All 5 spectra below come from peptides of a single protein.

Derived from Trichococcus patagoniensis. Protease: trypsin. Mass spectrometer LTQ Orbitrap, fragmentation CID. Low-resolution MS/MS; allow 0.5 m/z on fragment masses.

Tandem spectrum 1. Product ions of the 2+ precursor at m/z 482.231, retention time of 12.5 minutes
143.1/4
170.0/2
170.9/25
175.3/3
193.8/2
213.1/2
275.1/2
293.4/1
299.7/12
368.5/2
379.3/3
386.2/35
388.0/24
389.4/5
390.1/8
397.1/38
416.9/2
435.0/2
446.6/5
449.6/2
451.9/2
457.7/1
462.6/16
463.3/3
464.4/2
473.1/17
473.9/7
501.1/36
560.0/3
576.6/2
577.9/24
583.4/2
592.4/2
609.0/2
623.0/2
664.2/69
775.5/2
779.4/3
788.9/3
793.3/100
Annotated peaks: {"386.2": "y3 +PNR", "501.1": "y4 +D", "664.2": "y5 +Y", "793.3": "y6 +E", "397.1": "y6^2", "446.6": "y7^2 +V", "170.9": "b2 +AV", "463.3": "b4 +EY", "577.9": "b5 +D", "775.5": "y6-H2O", "388.0": "y6-H2O^2", "560.0": "b5-H2O", "143.1": "a2", "473.1": "p-H2O^2"}
Best hit: AVEYDPNR (prob. 99%)

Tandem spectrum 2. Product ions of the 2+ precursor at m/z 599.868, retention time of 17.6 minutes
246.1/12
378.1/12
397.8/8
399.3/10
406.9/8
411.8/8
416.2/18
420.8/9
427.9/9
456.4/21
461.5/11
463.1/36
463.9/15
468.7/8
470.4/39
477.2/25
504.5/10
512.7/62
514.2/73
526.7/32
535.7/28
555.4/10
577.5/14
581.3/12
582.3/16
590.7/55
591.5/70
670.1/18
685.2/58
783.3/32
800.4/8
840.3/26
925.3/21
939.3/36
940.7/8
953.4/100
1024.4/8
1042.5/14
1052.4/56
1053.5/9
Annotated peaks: {"246.1": "y2 +VK", "416.2": "y4 +GI", "685.2": "y7 +GVI", "800.4": "y8 +D", "1042.5": "y10 +NK", "514.2": "b4", "670.1": "b6 +GV", "783.3": "b7 +I", "840.3": "b8 +G", "420.8": "b8^2", "953.4": "b9 +I", "477.2": "b9^2", "1052.4": "b10 +V", "526.7": "b10^2", "590.7": "p-H2O^2", "1053.5": "b10 13C"}
Best hit: RNKDGVIGIVK (prob. 99%)

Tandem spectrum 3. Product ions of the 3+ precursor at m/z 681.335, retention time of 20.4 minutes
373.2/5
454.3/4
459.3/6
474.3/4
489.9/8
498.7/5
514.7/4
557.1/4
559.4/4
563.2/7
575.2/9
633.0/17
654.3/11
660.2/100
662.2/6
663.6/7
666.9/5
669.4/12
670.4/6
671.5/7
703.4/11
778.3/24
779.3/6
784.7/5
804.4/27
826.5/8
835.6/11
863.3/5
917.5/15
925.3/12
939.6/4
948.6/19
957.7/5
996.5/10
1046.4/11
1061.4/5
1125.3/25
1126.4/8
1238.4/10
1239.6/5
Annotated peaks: {"373.2": "y3 +PEK", "474.3": "y4 +T", "575.2": "y5 +T", "703.4": "y6 +K", "804.4": "y7 +T", "917.5": "y8 +I", "459.3": "y8^2", "1046.4": "y9 +E", "633.0": "y11^2 +FA", "778.3": "b7", "925.3": "b8 +F", "996.5": "b9 +A", "498.7": "b9^2", "1125.3": "b10 +E", "563.2": "b10^2", "1238.4": "b11 +I", "784.7": "b14^2 +TKT", "835.6": "b15^2 +T", "948.6": "b17^2 +PE", "514.7": "y9-H2O^2", "826.5": "b15-H2O^2", "779.3": "b7 13C", "1126.4": "b10 13C"}
Best hit: RNM(+15.99)TGSDFAEITKTTPEK (prob. 99%)

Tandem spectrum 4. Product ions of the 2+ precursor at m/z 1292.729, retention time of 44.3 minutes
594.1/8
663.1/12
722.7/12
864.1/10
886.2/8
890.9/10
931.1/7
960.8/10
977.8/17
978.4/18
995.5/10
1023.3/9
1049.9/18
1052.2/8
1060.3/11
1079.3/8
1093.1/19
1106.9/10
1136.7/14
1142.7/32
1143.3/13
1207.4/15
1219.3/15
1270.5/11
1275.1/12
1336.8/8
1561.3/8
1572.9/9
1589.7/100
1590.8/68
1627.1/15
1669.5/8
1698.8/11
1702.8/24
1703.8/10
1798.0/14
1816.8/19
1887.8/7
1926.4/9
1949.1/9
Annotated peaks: {"886.2": "y8", "1023.3": "y9 +H", "1136.7": "y10 +I", "1336.8": "y12 +TV", "1589.7": "y15 +PVG", "1702.8": "y16 +I", "1816.8": "y17 +N", "1887.8": "y18 +A", "1049.9": "y20^2 +PL", "1207.4": "y23^2 +NAM", "995.5": "b10", "1698.8": "b17", "1142.7": "b22^2", "864.1": "b9-H2O", "978.4": "b10-NH3", "1590.8": "y15 13C", "1703.8": "y16 13C"}
Best hit: IGNAMPLANIPVGTVIHNIETKPGK (prob. 99%)

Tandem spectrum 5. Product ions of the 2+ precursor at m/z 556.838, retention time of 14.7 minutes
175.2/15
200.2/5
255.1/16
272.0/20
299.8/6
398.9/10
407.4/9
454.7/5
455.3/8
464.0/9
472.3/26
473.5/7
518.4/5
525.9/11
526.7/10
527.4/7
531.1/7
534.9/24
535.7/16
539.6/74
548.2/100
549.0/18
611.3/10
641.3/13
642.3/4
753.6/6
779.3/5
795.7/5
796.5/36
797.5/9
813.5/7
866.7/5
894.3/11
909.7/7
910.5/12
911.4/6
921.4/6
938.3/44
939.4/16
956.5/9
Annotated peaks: {"175.2": "y1 +R", "472.3": "y4 +PTV", "813.5": "y7 +GKR", "407.4": "y7^2", "464.0": "y8^2 +L", "641.3": "b5", "938.3": "b8 +PTV", "611.3": "y5-NH3", "796.5": "y7-NH3", "909.7": "y8-NH3", "921.4": "b8-NH3", "548.2": "p-H2O^2", "473.5": "y4 13C", "642.3": "b5 13C", "797.5": "y7-NH3 13C", "939.4": "b8 13C"}
Best hit: WLGKRPTVR (prob. 99%)

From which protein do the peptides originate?
Large ribosomal subunit protein uL2 (rplB, A0A2T5IPC1).

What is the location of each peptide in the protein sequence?
RNMTGSDFAEITKTTPEK (14-31), RNKDGVIGIVK (69-79), AVEYDPNR (80-87), IGNAMPLANIPVGTVIHNIETKPGK (126-150), WLGKRPTVR (213-221).

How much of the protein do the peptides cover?
Coverage by residue: 71 of 276 (26%).